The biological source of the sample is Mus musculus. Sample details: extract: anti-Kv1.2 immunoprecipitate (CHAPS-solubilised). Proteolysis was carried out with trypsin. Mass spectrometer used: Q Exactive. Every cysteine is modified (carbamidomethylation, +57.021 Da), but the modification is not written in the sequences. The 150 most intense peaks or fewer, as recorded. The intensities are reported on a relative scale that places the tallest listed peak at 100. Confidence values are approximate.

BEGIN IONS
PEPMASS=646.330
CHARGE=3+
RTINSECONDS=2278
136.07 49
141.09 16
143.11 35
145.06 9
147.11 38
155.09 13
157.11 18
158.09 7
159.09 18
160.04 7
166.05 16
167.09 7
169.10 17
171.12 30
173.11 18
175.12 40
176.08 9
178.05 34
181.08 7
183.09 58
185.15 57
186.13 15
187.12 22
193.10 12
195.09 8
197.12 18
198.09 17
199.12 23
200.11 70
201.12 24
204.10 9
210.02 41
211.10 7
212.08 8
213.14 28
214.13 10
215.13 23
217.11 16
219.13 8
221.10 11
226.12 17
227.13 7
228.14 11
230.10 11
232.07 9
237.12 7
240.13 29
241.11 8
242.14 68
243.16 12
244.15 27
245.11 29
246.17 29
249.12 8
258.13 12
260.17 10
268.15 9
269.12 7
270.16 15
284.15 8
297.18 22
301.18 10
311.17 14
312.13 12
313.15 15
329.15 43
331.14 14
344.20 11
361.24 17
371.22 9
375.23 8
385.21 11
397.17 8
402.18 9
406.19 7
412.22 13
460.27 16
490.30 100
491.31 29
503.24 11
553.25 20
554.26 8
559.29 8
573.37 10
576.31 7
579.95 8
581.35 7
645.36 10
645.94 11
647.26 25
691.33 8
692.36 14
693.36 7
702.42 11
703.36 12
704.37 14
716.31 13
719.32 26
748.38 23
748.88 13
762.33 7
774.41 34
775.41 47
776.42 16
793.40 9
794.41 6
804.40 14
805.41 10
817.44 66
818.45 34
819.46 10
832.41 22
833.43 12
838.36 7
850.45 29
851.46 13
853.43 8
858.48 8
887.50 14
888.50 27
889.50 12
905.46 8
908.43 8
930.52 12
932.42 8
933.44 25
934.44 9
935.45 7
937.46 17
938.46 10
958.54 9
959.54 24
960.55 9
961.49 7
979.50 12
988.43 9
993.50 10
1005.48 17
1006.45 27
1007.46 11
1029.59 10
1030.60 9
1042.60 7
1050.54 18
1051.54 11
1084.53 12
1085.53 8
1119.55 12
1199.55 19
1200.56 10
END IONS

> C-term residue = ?
It is lysine (K).

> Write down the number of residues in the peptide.
Its length is 18 residues.

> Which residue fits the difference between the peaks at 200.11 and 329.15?
The gap equals 129.04 and corresponds to glutamate (E), which has a residue mass of 129.04.

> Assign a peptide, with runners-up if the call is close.
1) AQELPAKDFSGTSDPFVK 0.99

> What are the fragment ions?
490.30 [y4], 692.36 [y6], 793.40 [y7], 850.45 [y8], 937.46 [y9], 1084.53 [y10], 1199.55 [y11], 748.38 [y14^2], 200.11 [b2], 329.15 [b3], 853.43 [b8], 775.41 [y7-H2O], 832.41 [y8-H2O], 691.33 [y13-NH3^2], 491.31 [y4 iso1], 693.36 [y6 iso1], 748.88 [y14^2 iso1], 776.42 [y7-H2O iso1], 794.41 [y7 iso1], 851.46 [y8 iso1], 938.46 [y9 iso1], 1085.53 [y10 iso1], 1200.56 [y11 iso1]
Looks chimeric with: GLCAIAQAESLR [z=2] - 175.12 [y1], 331.14 [b3], 375.23 [y3], 774.41 [y7], 887.50 [y8]